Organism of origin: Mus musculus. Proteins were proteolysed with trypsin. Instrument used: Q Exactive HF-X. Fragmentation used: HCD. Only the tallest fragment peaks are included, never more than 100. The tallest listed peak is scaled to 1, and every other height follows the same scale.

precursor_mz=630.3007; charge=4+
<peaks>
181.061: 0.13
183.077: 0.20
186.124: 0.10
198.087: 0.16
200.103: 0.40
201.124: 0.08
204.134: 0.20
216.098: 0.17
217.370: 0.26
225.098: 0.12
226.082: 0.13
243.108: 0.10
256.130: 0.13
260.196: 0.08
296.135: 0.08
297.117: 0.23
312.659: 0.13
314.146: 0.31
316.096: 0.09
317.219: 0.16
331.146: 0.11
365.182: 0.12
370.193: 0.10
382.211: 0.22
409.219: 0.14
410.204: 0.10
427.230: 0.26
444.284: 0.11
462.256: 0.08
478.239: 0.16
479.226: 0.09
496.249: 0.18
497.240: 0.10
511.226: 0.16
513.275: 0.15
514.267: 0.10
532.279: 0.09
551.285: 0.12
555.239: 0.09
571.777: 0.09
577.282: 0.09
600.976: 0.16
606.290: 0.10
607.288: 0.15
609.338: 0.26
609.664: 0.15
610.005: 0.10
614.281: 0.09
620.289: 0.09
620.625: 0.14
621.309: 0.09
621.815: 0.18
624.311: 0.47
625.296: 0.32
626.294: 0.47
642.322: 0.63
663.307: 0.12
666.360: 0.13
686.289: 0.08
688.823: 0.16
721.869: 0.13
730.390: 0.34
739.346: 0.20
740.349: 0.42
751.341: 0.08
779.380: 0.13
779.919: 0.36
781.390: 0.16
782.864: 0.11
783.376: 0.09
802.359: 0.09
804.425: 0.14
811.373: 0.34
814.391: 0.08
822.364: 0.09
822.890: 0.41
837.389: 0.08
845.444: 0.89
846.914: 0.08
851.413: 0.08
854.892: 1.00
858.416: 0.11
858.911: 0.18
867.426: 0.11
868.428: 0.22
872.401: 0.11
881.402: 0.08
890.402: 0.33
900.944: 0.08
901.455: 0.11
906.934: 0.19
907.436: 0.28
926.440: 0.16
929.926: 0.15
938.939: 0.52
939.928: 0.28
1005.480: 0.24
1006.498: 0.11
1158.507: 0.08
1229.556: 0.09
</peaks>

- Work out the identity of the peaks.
  204.134 -> y_2+ +GK | 317.219 -> y_3+ +L | 551.285 -> y_5+ +SM(ox) | 781.390 -> y_7+ +MV | 868.428 -> y_8+ +S | 1005.480 -> y_9+ +H | 571.777 -> y_10++ +H | 1229.556 -> y_11+ +S | 688.823 -> y_12++ +F | 739.346 -> y_13++ +T | 782.864 -> y_14++ +S | 811.373 -> y_15++ +G | 854.892 -> y_16++ +S | 890.402 -> y_17++ +A | 938.939 -> y_18++ +P | 626.294 -> y_18+++ | 243.108 -> b_2+ +QN | 314.146 -> b_3+ +A | 427.230 -> b_4+ +I | 514.267 -> b_5+ +S | 642.322 -> b_6+ +Q | 186.124 -> y_2-H2O+ | 804.425 -> y_8-CH4SO+ | 851.413 -> y_8-NH3+ | 606.290 -> y_11-H2O++ | 779.380 -> y_15-CH4SO++ | 802.359 -> y_15-H2O++ | 822.890 -> y_16-CH4SO++ | 858.416 -> y_17-CH4SO++ | 881.402 -> y_17-H2O++ | 906.934 -> y_18-CH4SO++ | 929.926 -> y_18-H2O++ | 225.098 -> b_2-H2O+ | 226.082 -> b_2-NH3+ | 296.135 -> b_3-H2O+ | 297.117 -> b_3-NH3+ | 409.219 -> b_4-H2O+ | 410.204 -> b_4-NH3+ | 496.249 -> b_5-H2O+ | 497.240 -> b_5-NH3+ | 624.311 -> b_6-H2O+ | 625.296 -> b_6-NH3+ | 198.087 -> SQ-H2O internal | 201.124 -> IS internal | 216.098 -> SQ internal | 256.130 -> PAS internal | 858.911 -> y_17-CH4SO++ isotope | 907.436 -> y_18-CH4SO++ isotope

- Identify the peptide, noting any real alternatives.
  #1 QNAISQPASGSTFSHHSMVSM(ox)LGK [0.95]
Probably mixed in: EGM(ox)SVYDSLDK, charge 2, m/z 630.28; its peaks: 462.256 -> y_4+ | 577.282 -> y_5+ | 740.349 -> y_6+ | 926.440 -> y_8+